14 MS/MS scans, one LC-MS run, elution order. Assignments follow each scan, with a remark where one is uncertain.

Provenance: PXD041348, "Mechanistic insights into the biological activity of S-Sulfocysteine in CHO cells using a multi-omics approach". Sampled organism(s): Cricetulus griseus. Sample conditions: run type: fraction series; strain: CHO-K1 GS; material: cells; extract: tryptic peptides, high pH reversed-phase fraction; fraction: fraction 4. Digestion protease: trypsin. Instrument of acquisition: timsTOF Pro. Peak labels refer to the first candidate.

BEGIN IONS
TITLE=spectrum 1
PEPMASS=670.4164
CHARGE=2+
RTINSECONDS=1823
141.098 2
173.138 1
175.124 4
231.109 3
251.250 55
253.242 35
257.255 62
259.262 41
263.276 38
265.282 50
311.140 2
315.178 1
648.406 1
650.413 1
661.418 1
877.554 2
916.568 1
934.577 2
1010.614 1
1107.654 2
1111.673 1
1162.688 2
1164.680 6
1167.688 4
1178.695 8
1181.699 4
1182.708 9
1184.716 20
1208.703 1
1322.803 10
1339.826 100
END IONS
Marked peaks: 661.418 = precursor-H2O²⁺, 877.554 = y(6), 934.577 = y(7), 1339.826 = precursor
Best candidate: (+304.21)-TGAAAGK(+304.21)R (prob. 90%)

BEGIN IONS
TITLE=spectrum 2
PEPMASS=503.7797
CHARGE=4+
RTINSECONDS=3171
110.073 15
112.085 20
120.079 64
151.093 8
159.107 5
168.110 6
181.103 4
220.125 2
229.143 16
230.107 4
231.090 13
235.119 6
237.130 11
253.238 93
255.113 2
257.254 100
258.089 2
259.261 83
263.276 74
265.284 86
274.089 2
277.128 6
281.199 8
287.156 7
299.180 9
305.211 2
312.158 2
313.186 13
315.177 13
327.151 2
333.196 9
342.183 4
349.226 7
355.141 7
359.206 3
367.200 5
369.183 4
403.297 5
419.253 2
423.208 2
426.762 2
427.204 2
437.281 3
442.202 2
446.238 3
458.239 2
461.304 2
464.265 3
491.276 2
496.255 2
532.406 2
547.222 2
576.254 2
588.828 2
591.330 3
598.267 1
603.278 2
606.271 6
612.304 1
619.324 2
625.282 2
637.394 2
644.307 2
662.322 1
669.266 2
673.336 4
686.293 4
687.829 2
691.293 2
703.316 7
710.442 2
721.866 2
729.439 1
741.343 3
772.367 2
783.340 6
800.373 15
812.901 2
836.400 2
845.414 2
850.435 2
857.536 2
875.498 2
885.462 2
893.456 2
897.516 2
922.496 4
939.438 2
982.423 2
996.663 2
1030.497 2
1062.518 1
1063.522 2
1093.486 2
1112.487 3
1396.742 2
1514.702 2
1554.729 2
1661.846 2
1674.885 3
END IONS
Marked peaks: 120.079 = immonium F, 342.183 = y(3)-NH3, 359.206 = y(3), 446.238 = y(4), 606.271 = y(5), 686.293 = y(6)-NH3, 703.316 = y(6), 783.340 = y(7)-NH3, 800.373 = y(7), 939.438 = y(8)-NH3
Best candidate: (+304.21)-FK(+304.21)GDRPPC(+57.02)SPSR (prob. 90%)

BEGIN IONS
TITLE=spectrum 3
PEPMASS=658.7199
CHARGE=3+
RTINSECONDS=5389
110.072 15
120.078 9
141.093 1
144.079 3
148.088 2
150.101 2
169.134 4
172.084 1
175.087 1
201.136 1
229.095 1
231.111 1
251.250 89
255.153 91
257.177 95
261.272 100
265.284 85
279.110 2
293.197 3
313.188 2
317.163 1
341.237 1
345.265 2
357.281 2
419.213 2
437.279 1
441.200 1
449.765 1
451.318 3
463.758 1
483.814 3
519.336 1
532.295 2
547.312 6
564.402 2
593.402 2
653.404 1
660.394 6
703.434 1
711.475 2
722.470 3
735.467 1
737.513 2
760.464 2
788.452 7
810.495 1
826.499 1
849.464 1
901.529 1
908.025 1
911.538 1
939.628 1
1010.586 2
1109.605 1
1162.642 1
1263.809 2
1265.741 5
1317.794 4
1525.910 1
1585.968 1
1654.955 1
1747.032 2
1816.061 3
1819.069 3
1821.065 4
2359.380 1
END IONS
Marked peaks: 110.072 = immonium H, 451.318 = y(1), 547.312 = b(2), 564.402 = y(2), 660.394 = b(3), 722.470 = y(4), 760.464 = a(4), 788.452 = b(4)
Best candidate: (+304.21)-NQLQHMPVASIK(+304.21) (prob. 90%)

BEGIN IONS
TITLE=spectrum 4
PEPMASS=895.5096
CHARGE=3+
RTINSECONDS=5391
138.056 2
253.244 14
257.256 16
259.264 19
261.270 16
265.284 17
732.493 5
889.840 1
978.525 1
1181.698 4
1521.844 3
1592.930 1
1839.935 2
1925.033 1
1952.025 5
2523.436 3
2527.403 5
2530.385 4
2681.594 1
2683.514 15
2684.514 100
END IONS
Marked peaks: 732.493 = y(4), 889.840 = precursor-NH3³⁺, 1181.698 = b(5), 1521.844 = b(8), 1839.935 = b(11), 2684.514 = precursor
Best candidate: (+304.21)-TQQSK(+304.21)PQDASC(+57.02)LPALK(+304.21) (prob. 90%)

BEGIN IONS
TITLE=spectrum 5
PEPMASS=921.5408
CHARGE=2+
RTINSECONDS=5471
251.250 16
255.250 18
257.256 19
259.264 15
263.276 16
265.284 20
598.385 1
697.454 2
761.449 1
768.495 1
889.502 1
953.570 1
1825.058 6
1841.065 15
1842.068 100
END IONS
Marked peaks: 598.385 = y(2), 697.454 = y(3), 761.449 = b(5), 768.495 = y(4), 889.502 = b(6), 953.570 = y(6), 1842.068 = precursor
Best candidate: (+304.21)-QGTGLQGQAVFK(+304.21) (prob. 90%)

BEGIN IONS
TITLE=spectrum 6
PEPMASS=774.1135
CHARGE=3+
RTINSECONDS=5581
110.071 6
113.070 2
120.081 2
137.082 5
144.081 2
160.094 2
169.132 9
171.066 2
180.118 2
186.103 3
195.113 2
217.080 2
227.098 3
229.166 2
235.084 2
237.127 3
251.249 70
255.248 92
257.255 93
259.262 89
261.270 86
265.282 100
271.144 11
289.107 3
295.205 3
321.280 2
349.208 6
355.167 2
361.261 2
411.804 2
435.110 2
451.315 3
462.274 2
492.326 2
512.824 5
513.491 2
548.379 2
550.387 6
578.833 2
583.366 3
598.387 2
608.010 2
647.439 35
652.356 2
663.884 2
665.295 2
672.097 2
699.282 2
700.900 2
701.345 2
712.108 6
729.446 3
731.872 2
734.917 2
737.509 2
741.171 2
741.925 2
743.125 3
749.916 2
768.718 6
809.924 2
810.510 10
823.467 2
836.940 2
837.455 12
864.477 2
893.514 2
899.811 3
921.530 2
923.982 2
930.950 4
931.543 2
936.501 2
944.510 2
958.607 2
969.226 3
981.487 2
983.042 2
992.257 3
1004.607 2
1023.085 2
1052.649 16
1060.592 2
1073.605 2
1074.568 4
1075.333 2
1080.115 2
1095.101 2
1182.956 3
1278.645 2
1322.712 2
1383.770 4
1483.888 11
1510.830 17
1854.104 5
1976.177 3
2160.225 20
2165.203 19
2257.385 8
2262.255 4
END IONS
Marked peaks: 451.315 = y(1), 550.387 = y(2), 583.366 = b(5)²⁺, 647.439 = y(3), 737.509 = b(1), 810.510 = y(4), 837.455 = b(9)²⁺, 921.530 = y(5)-NH3, 1052.649 = b(4), 1510.830 = b(8)
Best candidate: (+304.21)-K(+304.21)SPMLC(+57.02)GQYPVK(+304.21) (prob. 90%)

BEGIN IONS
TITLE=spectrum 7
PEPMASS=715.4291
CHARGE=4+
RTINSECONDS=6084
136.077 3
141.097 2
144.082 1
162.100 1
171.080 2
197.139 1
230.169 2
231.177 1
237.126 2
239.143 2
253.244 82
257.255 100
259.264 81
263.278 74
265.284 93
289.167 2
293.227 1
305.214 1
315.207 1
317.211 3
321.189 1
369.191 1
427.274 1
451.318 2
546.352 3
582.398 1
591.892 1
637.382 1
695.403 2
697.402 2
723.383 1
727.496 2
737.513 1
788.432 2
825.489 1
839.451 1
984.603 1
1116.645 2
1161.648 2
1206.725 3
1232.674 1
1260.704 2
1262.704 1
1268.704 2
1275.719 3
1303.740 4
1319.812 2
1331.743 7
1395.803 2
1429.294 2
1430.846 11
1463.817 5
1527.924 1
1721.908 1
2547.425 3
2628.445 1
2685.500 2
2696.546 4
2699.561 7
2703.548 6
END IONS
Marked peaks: 136.077 = immonium Y, 305.214 = cleaved tag, 451.318 = y(1), 591.892 = y(5)²⁺, 723.383 = b(8)-NH3²⁺, 737.513 = b(1), 788.432 = b(9)²⁺, 1116.645 = b(4), 1260.704 = b(6), 1303.740 = a(7), 1331.743 = b(7), 1527.924 = y(8)
Best candidate: (+304.21)-K(+304.21)DYTSGAMLTGELK(+304.21)K(+304.21) (prob. 90%)

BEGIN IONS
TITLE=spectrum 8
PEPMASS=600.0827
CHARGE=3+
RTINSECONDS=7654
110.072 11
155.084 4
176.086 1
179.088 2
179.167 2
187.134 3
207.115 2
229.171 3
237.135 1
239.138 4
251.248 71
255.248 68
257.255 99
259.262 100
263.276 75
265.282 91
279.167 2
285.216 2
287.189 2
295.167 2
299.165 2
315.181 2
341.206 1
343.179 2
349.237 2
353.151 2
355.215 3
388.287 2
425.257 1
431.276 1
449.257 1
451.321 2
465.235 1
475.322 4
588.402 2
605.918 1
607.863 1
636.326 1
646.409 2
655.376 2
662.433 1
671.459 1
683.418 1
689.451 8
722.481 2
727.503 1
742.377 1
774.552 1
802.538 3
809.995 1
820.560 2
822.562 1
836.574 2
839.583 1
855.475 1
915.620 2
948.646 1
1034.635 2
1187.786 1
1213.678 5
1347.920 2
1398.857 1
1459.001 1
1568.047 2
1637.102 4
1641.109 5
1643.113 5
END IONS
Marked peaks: 451.321 = y(1), 475.322 = b(2), 588.402 = b(3), 605.918 = y(5)²⁺, 689.451 = b(4), 802.538 = b(5), 915.620 = b(6), 1347.920 = b(7)
Best candidate: (+304.21)-GLLTILK(+304.21)K(+304.21) (prob. 90%)

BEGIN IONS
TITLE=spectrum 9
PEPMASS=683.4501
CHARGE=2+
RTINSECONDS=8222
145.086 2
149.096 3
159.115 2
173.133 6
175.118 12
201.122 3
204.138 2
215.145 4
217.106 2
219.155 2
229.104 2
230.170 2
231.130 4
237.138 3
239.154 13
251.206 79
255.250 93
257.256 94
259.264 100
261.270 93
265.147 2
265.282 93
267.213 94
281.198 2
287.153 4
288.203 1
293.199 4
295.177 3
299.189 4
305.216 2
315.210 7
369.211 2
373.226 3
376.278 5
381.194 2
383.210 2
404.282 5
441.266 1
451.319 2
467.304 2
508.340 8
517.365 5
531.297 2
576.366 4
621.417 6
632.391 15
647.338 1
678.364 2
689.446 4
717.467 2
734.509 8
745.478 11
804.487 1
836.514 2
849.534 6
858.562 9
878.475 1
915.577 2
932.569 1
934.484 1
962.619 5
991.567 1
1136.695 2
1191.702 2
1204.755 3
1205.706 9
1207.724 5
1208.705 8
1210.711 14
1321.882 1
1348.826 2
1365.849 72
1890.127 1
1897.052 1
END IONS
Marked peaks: 305.216 = cleaved tag, 404.282 = b(1), 451.319 = y(1), 508.340 = y(2), 517.365 = b(2), 632.391 = b(3), 734.509 = y(4), 745.478 = b(4), 849.534 = y(5), 858.562 = b(5), 915.577 = b(6), 962.619 = y(6)
Best candidate: (+304.21)-VLDILGK(+304.21) (prob. 90%)
Apparently also in the isolation window: (+304.21)-ALSIFNELR [z=2] - 175.118 = y(1), 288.203 = y(2), 576.366 = b(3), 689.446 = b(4), 836.514 = b(5), 878.475 = y(7)

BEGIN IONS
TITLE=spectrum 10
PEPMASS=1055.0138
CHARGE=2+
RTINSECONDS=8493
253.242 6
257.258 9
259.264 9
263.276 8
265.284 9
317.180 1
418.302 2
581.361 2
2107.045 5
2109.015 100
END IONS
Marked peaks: 418.302 = b(1), 581.361 = b(2), 2109.015 = precursor
Best candidate: (+304.21)-IYPVFGTYWDNC(+57.02)NR (prob. 60%)

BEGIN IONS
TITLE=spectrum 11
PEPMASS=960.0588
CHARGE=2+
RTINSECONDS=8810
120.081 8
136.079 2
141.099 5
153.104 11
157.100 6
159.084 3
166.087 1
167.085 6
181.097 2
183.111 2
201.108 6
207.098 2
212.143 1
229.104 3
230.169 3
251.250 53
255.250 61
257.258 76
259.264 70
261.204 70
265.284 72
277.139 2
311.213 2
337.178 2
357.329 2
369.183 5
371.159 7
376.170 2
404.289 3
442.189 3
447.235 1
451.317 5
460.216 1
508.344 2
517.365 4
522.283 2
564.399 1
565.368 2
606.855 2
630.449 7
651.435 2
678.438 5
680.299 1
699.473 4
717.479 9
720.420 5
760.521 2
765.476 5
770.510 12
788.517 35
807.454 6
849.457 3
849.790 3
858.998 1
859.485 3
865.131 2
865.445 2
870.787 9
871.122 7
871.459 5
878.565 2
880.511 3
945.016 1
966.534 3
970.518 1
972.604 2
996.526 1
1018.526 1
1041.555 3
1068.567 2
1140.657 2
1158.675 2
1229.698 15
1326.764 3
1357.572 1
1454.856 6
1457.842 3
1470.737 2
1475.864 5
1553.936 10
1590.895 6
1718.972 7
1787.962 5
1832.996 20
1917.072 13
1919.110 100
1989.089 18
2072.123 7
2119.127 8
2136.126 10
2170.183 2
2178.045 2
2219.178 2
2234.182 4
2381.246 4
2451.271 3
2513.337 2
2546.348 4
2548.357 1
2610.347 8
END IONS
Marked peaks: 120.081 = immonium F, 451.317 = y(1), 508.344 = y(2), 565.368 = b(2), 720.420 = y(4), 765.476 = b(4), 807.454 = y(5), 878.565 = b(5), 970.518 = y(6), 1041.555 = y(7), 1919.110 = precursor
Best candidate: (+304.21)-FILSIAYSPDGK(+304.21) (prob. 90%)
Apparently also in the isolation window: (+304.21)-VIISAPSADAPMFVM(+15.99)GVNQDK(+304.21)YDNSLK(+304.21) [z=4] - 517.365 = b(2), 630.449 = b(3), 651.435 = y(3), 717.479 = b(4), 788.517 = b(5), 880.511 = y(5), 972.604 = b(7), 1158.675 = b(9), 1229.698 = b(10), 1326.764 = b(11), 1475.864 = y(7), 1590.895 = y(8), 1832.996 = y(10), 1989.089 = y(12), 2136.126 = y(13), 2610.347 = y(17)

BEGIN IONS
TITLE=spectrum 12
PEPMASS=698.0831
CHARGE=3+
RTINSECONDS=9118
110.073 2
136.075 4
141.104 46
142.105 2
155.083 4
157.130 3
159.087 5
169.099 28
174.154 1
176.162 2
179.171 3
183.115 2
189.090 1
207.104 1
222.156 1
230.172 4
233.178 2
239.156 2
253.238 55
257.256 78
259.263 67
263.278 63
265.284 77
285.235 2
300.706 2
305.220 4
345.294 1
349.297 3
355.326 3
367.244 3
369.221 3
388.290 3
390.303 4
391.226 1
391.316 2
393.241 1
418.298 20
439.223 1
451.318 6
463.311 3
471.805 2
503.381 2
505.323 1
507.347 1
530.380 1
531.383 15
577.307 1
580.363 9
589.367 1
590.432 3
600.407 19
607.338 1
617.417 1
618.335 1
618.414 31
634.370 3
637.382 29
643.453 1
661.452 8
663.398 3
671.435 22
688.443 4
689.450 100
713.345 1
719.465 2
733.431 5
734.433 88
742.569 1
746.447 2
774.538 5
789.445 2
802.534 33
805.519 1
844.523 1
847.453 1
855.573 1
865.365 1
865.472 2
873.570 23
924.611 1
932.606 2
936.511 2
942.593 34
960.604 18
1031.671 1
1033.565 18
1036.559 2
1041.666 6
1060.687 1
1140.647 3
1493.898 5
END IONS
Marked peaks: 155.083 = internal PG, 390.303 = a(1), 418.298 = b(1), 451.318 = y(1), 503.381 = a(2), 531.383 = b(2), 580.363 = y(2), 600.407 = b(3)-H2O, 618.414 = b(3), 637.382 = y(3), 661.452 = a(4), 671.435 = b(4)-H2O, 689.450 = b(4), 734.433 = y(4), 774.538 = a(5), 802.534 = b(5), 865.472 = y(5), 873.570 = b(6), 932.606 = a(7), 936.511 = y(6), 942.593 = b(7)-H2O, 960.604 = b(7), 1033.565 = y(7), 1041.666 = b(8)-H2O
Best candidate: (+304.21)-LISALASVPAMPGEK(+304.21) (prob. 99%)

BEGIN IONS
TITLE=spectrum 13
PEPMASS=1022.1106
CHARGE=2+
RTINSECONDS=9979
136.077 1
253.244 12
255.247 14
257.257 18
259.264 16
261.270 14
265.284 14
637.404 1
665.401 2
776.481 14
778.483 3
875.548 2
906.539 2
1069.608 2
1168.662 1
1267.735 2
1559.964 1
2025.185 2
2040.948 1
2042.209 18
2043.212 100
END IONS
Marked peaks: 136.077 = immonium Y, 637.404 = a(3), 665.401 = b(3), 776.481 = y(4), 778.483 = b(4), 875.548 = y(5), 906.539 = b(5), 1069.608 = b(6), 1168.662 = b(7), 1267.735 = b(8), 2043.212 = precursor
Best candidate: (+304.21)-FNVLQYVVPEVK(+304.21) (prob. 90%)

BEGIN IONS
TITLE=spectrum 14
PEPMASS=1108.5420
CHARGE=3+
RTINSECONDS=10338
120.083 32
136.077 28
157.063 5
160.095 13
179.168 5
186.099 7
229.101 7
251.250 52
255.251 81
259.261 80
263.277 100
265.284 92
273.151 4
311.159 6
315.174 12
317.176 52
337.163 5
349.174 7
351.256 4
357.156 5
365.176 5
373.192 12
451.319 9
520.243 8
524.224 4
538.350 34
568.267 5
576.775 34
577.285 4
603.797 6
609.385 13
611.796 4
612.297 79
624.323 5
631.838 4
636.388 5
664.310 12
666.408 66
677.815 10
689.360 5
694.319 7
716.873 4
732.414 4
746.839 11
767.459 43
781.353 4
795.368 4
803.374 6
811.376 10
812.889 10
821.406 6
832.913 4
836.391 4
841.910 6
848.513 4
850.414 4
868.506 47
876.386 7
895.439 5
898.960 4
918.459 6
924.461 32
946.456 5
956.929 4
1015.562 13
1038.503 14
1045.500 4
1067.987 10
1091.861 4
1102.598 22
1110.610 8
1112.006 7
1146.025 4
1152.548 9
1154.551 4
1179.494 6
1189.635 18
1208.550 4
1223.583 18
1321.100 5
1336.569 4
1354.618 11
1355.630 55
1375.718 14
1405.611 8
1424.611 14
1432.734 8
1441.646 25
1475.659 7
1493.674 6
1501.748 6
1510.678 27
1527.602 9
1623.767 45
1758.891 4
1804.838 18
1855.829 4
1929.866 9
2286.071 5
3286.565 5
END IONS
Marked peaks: 120.083 = immonium F, 136.077 = immonium Y, 451.319 = y(1), 538.350 = y(2), 609.385 = y(3), 664.310 = b(3), 666.408 = y(4), 716.873 = y(11)²⁺, 767.459 = y(5), 811.376 = b(4), 832.913 = y(13)-H2O²⁺, 841.910 = y(13)²⁺, 868.506 = y(6), 924.461 = b(5), 1015.562 = y(7), 1038.503 = b(6), 1102.598 = y(8), 1152.548 = b(7), 1189.635 = y(9), 1223.583 = b(8), 1354.618 = b(9), 1375.718 = y(10), 1424.611 = b(10)-NH3, 1432.734 = y(11), 1441.646 = b(10), 1501.748 = y(12)-H2O, 1510.678 = b(11)-H2O, 1623.767 = b(12)-H2O, 1804.838 = b(13), 2286.071 = y(19)
Best candidate: (+304.21)-EDDFLNNAMSSLYSGWSSFTTGASK(+304.21) (prob. 99%)